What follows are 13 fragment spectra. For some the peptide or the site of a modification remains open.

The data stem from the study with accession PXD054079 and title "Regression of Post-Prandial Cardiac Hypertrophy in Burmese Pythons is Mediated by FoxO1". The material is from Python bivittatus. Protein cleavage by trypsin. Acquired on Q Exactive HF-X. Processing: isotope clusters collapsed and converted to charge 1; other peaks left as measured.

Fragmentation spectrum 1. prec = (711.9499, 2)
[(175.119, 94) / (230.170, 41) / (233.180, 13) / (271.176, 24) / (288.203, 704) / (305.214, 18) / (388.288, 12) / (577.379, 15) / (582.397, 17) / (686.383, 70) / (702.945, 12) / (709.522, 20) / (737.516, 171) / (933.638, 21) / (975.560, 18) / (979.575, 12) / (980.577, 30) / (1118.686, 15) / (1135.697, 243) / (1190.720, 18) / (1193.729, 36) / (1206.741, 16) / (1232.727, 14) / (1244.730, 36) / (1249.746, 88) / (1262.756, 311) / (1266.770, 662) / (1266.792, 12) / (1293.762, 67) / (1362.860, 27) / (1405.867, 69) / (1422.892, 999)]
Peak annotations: 175.12 [y1], 288.20 [y2], 686.38 [y6], 737.52 [b1], 933.64 [b3], 1135.70 [b5], 271.18 [y2-NH3], 709.52 [a1], 702.95 [p-H2O^2+], 1422.89 [p], 305.21 [whole tag]
Proposed peptide: [+304.2071]-K[+304.2071]PVSDLR
Probability: 0.85
Competing matches: -
Theoretical neutral mass: 1421.8851 Da
Cleavages seen: 4 of 6

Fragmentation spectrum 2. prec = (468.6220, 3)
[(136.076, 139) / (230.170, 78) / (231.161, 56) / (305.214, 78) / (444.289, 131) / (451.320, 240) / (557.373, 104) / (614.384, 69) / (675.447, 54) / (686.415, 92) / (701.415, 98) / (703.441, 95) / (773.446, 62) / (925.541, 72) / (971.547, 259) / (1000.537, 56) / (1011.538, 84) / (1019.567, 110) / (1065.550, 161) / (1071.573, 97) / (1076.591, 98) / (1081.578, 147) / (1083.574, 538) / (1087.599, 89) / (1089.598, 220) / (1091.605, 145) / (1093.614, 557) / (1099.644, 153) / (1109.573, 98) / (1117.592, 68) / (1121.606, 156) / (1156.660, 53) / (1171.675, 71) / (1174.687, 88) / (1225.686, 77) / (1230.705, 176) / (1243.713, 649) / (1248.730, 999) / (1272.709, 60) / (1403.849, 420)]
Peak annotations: no ion series assigned
Proposed peptide: no peptide assigned

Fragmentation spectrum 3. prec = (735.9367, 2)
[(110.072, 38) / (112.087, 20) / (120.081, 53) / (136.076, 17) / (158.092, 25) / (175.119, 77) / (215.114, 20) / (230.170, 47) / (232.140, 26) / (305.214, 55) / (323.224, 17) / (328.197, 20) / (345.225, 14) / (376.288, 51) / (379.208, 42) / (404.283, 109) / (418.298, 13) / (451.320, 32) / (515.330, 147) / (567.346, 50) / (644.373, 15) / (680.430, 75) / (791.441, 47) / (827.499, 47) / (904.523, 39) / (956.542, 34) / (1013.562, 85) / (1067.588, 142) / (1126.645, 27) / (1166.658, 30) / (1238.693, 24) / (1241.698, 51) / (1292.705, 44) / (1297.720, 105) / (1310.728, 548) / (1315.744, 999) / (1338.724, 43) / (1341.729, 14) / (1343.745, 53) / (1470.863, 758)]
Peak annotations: 175.12 [y1], 232.14 [y2], 345.23 [y3], 515.33 [y5], 644.37 [y6], 791.44 [y7], 904.52 [y8], 1067.59 [y9], 404.28 [b1], 567.35 [b2], 680.43 [b3], 827.50 [b4], 956.54 [b5], 1013.56 [b6], 1126.65 [b7], 158.09 [y1-NH3], 215.11 [y2-NH3], 328.20 [y3-NH3], 376.29 [a1], 1470.86 [p], 112.09 [imm. R-NH3], 120.08 [imm. F], 136.08 [imm. Y], 305.21 [whole tag]
Proposed peptide: [+304.2071]-VYLFEGLLGR
Probability: 0.99
Competing matches: -
Theoretical neutral mass: 1469.8567 Da
Cleavages seen: 9 of 9

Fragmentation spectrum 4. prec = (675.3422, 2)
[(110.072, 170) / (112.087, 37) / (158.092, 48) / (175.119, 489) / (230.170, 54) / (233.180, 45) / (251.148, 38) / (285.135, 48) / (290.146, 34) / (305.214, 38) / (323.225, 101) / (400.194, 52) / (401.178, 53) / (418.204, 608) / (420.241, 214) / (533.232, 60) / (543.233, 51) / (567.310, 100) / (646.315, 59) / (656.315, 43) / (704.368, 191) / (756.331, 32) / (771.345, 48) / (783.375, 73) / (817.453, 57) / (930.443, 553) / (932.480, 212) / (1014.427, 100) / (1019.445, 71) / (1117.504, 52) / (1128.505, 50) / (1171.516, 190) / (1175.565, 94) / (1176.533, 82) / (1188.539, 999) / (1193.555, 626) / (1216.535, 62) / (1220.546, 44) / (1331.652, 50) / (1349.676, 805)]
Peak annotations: 175.12 [y1], 290.15 [y2], 418.20 [y3], 533.23 [y4], 646.32 [y5], 783.38 [y6], 930.44 [y7], 420.24 [b1], 567.31 [b2], 704.37 [b3], 817.45 [b4], 932.48 [b5], 1175.57 [b7], 158.09 [y1-NH3], 400.19 [y3-H2O], 401.18 [y3-NH3], 1349.68 [p], 251.15 [HL internal], 285.14 [FH internal], 110.07 [imm. H], 112.09 [imm. R-NH3], 305.21 [whole tag]
Proposed peptide: [+304.2071]-DFHLDQDR
Probability: 0.99
Competing matches: -
Theoretical neutral mass: 1348.6696 Da
Cleavages seen: 7 of 7

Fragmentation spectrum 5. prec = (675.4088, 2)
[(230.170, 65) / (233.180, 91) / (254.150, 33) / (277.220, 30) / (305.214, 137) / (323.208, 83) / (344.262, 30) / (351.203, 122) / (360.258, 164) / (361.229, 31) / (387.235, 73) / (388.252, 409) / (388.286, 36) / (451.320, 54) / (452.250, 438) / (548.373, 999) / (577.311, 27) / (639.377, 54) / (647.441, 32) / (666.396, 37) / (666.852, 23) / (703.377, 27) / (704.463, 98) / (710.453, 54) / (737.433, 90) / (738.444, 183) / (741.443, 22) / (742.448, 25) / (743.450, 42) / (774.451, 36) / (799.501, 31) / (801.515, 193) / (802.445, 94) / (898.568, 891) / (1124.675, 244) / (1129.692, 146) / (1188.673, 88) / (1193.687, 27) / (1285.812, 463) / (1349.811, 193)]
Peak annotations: 451.32 [y1], 548.37 [y2], 647.44 [y3], 704.46 [y4], 801.52 [y5], 898.57 [y6], 452.25 [b1], 703.38 [b4], 802.45 [b5], 639.38 [b4-CH4SO], 738.44 [b5-CH4SO], 774.45 [a5], 1349.81 [p], 254.15 [PGV internal], 351.20 [PPGV internal], 305.21 [whole tag]
Proposed peptide: [+304.2071]-M[+15.9949]PPGVPK[+304.2071]
Probability: 0.98
Competing matches: -
Theoretical neutral mass: 1348.8034 Da
Cleavages seen: 6 of 6

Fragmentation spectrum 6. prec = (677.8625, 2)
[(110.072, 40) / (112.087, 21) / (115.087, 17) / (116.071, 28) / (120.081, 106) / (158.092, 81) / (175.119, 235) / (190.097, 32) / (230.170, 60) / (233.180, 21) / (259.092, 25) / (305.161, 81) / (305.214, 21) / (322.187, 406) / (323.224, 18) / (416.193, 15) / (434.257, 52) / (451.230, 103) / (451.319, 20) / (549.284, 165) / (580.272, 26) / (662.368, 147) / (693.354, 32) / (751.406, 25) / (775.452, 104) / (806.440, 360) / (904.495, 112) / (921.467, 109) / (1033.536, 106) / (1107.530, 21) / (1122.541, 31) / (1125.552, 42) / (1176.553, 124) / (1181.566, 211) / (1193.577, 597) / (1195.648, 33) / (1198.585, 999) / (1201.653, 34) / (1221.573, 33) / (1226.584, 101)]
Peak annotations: 175.12 [y1], 322.19 [y2], 451.23 [y3], 580.27 [y4], 693.35 [y5], 806.44 [y6], 921.47 [y7], 434.26 [b1], 549.28 [b2], 662.37 [b3], 775.45 [b4], 904.50 [b5], 1033.54 [b6], 158.09 [y1-NH3], 305.16 [y2-NH3], 259.09 [EE internal], 112.09 [imm. R-NH3], 120.08 [imm. F], 305.21 [whole tag]
Proposed peptide: [+304.2071]-EDLIEEFR
Probability: 0.99
Competing matches: -
Theoretical neutral mass: 1353.7101 Da
Cleavages seen: 7 of 7

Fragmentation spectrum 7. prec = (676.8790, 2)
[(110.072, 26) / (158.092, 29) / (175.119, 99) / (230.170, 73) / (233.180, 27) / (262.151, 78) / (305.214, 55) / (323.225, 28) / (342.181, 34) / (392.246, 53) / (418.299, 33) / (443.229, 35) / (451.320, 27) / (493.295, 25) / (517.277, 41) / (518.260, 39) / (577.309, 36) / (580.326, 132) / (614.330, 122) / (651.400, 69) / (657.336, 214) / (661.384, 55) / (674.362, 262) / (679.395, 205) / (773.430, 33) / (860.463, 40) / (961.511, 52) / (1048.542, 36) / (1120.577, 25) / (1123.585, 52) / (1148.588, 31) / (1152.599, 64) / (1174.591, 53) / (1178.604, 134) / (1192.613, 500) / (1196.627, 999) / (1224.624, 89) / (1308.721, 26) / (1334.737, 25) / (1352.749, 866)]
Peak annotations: 175.12 [y1], 577.31 [y5], 674.36 [y6], 773.43 [y7], 860.46 [y8], 961.51 [y9], 392.25 [b1], 493.30 [b2], 580.33 [b3], 679.40 [b4], 158.09 [y1-NH3], 657.34 [y6-NH3], 661.38 [b4-H2O], 651.40 [a4], 1352.75 [p], 342.18 [PPF internal], 443.23 [PPFT internal], 305.21 [whole tag]
Proposed peptide: [+304.2071]-STSVPPFTGR
Probability: 0.98
Competing matches: -
Theoretical neutral mass: 1351.7421 Da
Cleavages seen: 6 of 9

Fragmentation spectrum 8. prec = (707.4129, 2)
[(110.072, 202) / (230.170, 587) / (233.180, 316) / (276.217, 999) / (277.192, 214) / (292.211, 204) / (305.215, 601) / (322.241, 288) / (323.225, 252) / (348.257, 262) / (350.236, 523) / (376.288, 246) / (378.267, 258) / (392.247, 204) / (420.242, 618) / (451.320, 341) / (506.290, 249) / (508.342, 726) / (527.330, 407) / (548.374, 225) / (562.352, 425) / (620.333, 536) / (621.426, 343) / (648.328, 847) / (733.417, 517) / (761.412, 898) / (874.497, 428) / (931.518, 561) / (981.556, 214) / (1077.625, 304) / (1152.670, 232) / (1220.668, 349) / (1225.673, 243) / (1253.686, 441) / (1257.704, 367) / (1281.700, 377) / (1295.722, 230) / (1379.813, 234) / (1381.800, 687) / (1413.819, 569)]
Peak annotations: no ion series assigned
Proposed peptide: not identified

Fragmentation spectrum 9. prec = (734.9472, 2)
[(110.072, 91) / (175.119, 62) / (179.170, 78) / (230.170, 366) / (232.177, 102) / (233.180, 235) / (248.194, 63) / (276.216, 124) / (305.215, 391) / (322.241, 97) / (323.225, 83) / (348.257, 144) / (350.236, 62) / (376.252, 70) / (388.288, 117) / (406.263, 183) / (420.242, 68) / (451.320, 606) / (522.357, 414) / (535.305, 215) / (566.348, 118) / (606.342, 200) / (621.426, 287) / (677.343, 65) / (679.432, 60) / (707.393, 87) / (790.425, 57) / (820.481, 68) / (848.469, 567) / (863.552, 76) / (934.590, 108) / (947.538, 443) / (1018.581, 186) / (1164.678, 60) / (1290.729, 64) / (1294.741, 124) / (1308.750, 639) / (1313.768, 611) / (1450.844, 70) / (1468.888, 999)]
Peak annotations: 451.32 [y1], 522.36 [y2], 621.43 [y3], 863.55 [y5], 934.59 [y6], 406.26 [b1], 535.31 [b2], 606.34 [b3], 848.47 [b5], 947.54 [b6], 1018.58 [b7], 820.48 [a5], 1468.89 [p], 305.22 [whole tag]
Proposed peptide: [+304.2071]-TEAEIVAK[+304.2071]
Probability: 0.95
Competing matches: -
Theoretical neutral mass: 1467.8794 Da
Cleavages seen: 6 of 7

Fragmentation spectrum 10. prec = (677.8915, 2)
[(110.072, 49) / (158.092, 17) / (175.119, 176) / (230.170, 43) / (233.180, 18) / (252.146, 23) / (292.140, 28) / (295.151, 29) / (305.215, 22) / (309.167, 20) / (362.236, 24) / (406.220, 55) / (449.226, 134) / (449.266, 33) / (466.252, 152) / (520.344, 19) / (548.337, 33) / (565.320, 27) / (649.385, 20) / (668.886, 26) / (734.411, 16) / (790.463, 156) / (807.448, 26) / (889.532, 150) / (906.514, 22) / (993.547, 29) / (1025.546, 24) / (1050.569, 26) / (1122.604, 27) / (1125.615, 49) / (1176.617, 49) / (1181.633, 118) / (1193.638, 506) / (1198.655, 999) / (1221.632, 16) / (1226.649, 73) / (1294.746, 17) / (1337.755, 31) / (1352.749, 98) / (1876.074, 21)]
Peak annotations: 175.12 [y1], 466.25 [y4], 565.32 [y5], 807.45 [y7], 906.51 [y8], 993.55 [y9], 362.24 [b1], 449.27 [b2], 548.34 [b3], 790.46 [b5], 889.53 [b6], 158.09 [y1-NH3], 295.15 [y2-NH3], 449.23 [y4-NH3], 520.34 [a3], 668.89 [p-H2O^2+], 292.14 [PGH internal], 110.07 [imm. H], 305.22 [whole tag]
Proposed peptide: [+304.2071]-GSVELVPGHR
Probability: 0.95
Competing matches: -
Theoretical neutral mass: 1353.7689 Da
Cleavages seen: 6 of 9

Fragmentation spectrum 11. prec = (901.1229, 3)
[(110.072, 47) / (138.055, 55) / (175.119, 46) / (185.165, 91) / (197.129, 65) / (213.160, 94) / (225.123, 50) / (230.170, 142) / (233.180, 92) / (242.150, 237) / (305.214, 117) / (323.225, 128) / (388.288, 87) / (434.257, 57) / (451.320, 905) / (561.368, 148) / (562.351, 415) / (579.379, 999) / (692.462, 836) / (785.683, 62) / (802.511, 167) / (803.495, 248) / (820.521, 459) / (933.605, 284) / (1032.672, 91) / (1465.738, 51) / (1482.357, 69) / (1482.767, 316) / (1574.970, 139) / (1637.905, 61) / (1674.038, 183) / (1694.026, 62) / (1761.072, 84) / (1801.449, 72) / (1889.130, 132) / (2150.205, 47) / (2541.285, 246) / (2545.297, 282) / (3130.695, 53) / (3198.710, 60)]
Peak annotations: no ion series assigned
Proposed peptide: no peptide assigned

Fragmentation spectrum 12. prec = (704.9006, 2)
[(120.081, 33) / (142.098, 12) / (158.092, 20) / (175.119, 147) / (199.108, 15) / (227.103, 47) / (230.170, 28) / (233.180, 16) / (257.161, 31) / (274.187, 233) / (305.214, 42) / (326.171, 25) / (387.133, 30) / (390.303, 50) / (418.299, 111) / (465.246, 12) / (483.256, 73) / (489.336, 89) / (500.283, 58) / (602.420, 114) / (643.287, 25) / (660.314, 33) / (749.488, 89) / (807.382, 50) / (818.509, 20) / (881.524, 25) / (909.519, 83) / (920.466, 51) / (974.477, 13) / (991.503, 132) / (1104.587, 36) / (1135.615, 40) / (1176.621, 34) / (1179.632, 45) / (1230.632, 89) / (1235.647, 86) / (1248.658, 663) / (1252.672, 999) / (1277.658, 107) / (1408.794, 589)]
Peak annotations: 175.12 [y1], 274.19 [y2], 500.28 [y4], 660.31 [y5], 807.38 [y6], 920.47 [y7], 991.50 [y8], 418.30 [b1], 489.34 [b2], 602.42 [b3], 749.49 [b4], 909.52 [b5], 1135.62 [b7], 158.09 [y1-NH3], 257.16 [y2-NH3], 483.26 [y4-NH3], 643.29 [y5-NH3], 974.48 [y8-NH3], 390.30 [a1], 881.52 [a5], 1408.79 [p], 326.17 [PEV internal], 387.13 [C[+57.0215]PE internal], 120.08 [imm. F], 305.21 [whole tag]
Proposed peptide: [+304.2071]-LALFC[+57.0215]PEVR
Probability: 0.99
Competing matches: -
Theoretical neutral mass: 1407.7869 Da
Cleavages seen: 7 of 8

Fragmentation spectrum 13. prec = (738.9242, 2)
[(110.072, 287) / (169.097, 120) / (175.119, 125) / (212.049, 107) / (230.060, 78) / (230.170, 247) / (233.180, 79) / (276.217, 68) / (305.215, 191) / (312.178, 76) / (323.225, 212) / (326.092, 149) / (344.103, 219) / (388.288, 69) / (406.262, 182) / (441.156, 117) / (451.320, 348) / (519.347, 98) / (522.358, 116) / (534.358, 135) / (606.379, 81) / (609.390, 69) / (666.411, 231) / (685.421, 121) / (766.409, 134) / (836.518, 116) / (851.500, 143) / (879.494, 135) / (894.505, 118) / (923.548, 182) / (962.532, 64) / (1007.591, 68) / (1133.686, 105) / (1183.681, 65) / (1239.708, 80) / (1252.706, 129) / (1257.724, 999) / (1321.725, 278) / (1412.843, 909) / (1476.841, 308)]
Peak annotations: 451.32 [y1], 406.26 [b1], 519.35 [b2], 606.38 [b3], 766.41 [b4], 879.49 [b5], 534.36 [y2-CH4SO], 894.51 [y5-CH4SO], 1007.59 [y6-CH4SO], 962.53 [b6-CH4SO], 851.50 [a5], 1476.84 [p], 305.22 [whole tag]
Proposed peptide: [+304.2071]-TISC[+57.0215]IM[+15.9949]K[+304.2071]
Probability: 0.90
Competing matches: -
Theoretical neutral mass: 1475.8337 Da
Cleavages seen: 6 of 6